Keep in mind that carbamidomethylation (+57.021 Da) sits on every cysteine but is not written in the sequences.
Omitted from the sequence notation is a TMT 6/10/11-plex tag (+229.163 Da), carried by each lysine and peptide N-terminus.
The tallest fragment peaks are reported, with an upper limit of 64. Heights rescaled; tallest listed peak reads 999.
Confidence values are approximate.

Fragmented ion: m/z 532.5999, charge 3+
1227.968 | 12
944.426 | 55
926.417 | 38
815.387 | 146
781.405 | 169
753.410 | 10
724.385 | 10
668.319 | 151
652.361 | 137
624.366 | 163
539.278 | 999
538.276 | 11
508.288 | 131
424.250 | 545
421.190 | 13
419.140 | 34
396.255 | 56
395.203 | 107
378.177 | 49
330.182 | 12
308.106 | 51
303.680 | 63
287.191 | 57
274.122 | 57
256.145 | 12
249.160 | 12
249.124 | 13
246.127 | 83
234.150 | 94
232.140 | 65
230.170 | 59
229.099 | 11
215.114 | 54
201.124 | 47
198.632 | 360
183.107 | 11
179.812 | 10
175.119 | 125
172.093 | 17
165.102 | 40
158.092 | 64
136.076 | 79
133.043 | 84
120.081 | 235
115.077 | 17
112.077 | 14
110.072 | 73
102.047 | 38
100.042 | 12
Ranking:
- GHDLEFCLYGR | confident
PTMs: only the fixed ones; Molecular formula: C68[13C]4H107N18[15N]O20S; Calculated mass: 1594.7765 Da; Cleavages seen: 10 of 10; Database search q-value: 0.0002; From protein: Sortilin (SORT1, Q99523); Protein positions: 696-706; Species: Homo sapiens; Measured neutral mass: 1594.778 Da
Fragment annotation: y1 175.119, y2 232.140, y3 395.203, y4 508.288, y5 668.319, y6 815.387, y7 944.426, b1 287.191, b2 424.250, b3 539.278, b4 652.361, b5 781.405, y1-NH3 158.092, y2-NH3 215.114, y3-NH3 378.177, y7-H2O 926.417, a2 396.255, a4 624.366, a5 753.410, CL-CO internal 246.127, CL internal 274.122, FC internal 308.106, FCL internal 421.190, immonium H 110.072, immonium F 120.081, immonium C(cam) 133.043, immonium Y 136.076, cleaved tag 230.170

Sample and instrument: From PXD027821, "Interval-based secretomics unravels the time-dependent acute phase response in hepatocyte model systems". Species of origin: Homo sapiens. Recorded for this sample: material: secretome (cell culture supernatant). The digesting enzyme was trypsin. Acquired on Q Exactive.